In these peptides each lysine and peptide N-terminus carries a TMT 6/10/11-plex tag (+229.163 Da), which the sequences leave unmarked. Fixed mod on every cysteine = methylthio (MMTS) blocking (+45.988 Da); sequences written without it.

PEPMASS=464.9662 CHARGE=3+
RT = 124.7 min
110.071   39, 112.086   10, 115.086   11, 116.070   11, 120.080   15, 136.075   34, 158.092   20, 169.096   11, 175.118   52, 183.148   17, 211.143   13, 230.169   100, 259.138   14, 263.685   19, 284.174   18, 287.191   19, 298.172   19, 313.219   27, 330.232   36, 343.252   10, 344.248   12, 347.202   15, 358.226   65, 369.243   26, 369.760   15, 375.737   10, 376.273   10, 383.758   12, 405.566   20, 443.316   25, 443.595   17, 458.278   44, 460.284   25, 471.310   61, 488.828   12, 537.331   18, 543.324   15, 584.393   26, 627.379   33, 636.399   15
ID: RPAVLPLLER (probable)
Mods: only the fixed ones
Chemical formula: C61[13C]4H114N17[15N]O15
Calculated monoisotopic mass: 1391.8816 Da
Error: -3.4 ppm
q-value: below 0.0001
Order not fixed by the main ion series: R1-L5, P6-L7, L8-E9
Fragment ions:
m/z 230.169: tag ion
m/z 175.118: y1+
m/z 627.379: y5+
m/z 158.092: y1-NH3+
m/z 537.331: b3-NH3+
m/z 636.399: b4-NH3+
m/z 383.758: b5++
m/z 488.828: b7++
m/z 112.086: imm. R-NH3

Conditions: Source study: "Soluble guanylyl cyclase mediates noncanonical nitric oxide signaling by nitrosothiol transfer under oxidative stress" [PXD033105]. Species in the dataset: Mus musculus and Rattus norvegicus. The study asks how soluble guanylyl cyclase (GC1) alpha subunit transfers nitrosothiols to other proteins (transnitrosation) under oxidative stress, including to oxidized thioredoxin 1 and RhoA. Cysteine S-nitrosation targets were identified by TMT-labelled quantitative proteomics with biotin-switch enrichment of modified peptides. The protease used was trypsin. MS used: Q Exactive HF.